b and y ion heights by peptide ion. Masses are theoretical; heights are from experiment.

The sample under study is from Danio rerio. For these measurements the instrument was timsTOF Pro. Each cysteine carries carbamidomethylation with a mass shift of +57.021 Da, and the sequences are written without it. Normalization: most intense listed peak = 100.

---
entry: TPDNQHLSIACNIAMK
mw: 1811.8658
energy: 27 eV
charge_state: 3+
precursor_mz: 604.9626
m_z: [278.153, 314.135, 347.151, 349.190, 403.693, 404.196, 428.178, 447.209, 460.738, 462.274, 503.751, 504.254, 539.270, 556.236, 560.796, 576.317, 619.285, 629.326, 676.307, 693.295, 693.355, 732.849, 736.348, 750.377, 768.367, 806.379, 807.385, 807.890, 856.416, 893.411, 920.469, 1006.495, 1007.501, 1120.585]
rel: [100, 9, 49, 33, 54, 51, 29, 81, 52, 86, 43, 71, 52, 39, 31, 44, 35, 9, 41, 43, 24, 35, 49, 45, 22, 50, 73, 80, 32, 27, 21, 44, 96, 17]
label: ["y2", "b3", "b6²⁺", "y3", "b7²⁺", "y7²⁺", "b4", "b8²⁺", "y8²⁺", "y4", "b9²⁺", "y9²⁺", "b10²⁺", "b5", "y10²⁺", "y5", "b11²⁺", "y11²⁺", "b12²⁺", "b6", "y12²⁺", "b13²⁺", "y6", "y13²⁺", "b14²⁺", "b7", "y7", "y14²⁺", "y15²⁺", "b8", "y8", "b9", "y9", "y10"]

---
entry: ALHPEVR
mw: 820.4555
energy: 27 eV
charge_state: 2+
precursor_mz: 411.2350
m_z: [274.187, 322.187, 403.230, 500.283, 548.283, 637.342]
rel: [10, 19, 21, 100, 10, 22]
label: ["y2", "b3", "y3", "y4", "b5", "y5"]

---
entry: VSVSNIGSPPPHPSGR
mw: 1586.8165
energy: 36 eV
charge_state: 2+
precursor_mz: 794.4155
m_z: [286.176, 416.225, 487.251, 600.335, 650.337, 657.357, 744.389, 747.390, 841.441, 844.442, 931.474, 938.494, 988.496, 1172.606]
rel: [35, 15, 34, 13, 30, 51, 35, 48, 12, 49, 100, 37, 55, 13]
label: ["b3", "y4", "b5", "b6", "y6", "b7", "b8", "y7", "b9", "y8", "y9", "b10", "y10", "b12"]

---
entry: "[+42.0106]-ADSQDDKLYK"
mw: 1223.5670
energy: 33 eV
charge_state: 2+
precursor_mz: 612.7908
m_z: [229.082, 310.176, 316.114, 423.260, 444.173, 551.355, 559.199, 666.382, 674.226, 781.409, 802.321, 909.468, 915.405, 996.500, 1078.469, 1111.527]
rel: [80, 95, 73, 49, 45, 100, 49, 62, 51, 66, 41, 35, 25, 29, 32, 71]
label: ["b2", "y2", "b3", "y3", "b4", "y4", "b5", "y5", "b6", "y6", "b7", "y7", "b8", "y8", "b9", "y9"]

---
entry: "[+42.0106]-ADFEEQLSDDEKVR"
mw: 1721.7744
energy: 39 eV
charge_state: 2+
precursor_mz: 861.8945
m_z: [229.082, 376.150, 402.282, 505.193, 531.325, 634.235, 646.352, 761.379, 762.294, 848.411, 875.378, 961.495, 1089.553, 1218.596, 1347.639]
rel: [47, 68, 8, 100, 30, 8, 79, 30, 8, 61, 30, 8, 27, 8, 19]
label: ["b2", "b3", "y3", "b4", "y4", "b5", "y5", "y6", "b6", "y7", "b7", "y8", "y9", "y10", "y11"]

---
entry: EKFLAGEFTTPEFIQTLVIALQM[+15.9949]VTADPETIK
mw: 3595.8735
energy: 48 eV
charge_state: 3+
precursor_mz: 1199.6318
m_z: [361.245, 487.264, 587.340, 702.367, 773.404, 869.938, 874.452, 1026.538, 1312.688]
rel: [84, 100, 69, 31, 38, 97, 54, 43, 16]
label: ["y3", "y9²⁺", "y5", "y6", "y7", "b15²⁺", "y8", "b18²⁺", "b23²⁺"]

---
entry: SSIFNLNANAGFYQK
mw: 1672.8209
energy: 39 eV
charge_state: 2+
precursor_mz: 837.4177
m_z: [275.171, 435.224, 438.235, 549.267, 585.303, 642.325, 662.351, 713.362, 776.394, 827.405, 847.431, 898.442, 961.474, 1012.485, 1032.511, 1125.569, 1239.612, 1386.680, 1399.664]
rel: [40, 10, 100, 28, 72, 39, 58, 41, 32, 40, 46, 58, 26, 29, 35, 54, 30, 18, 7]
label: ["y2", "b4", "y3", "b5", "y4", "y5", "b6", "y6", "b7", "y7", "b8", "y8", "b9", "y9", "b10", "y10", "y11", "y12", "b13"]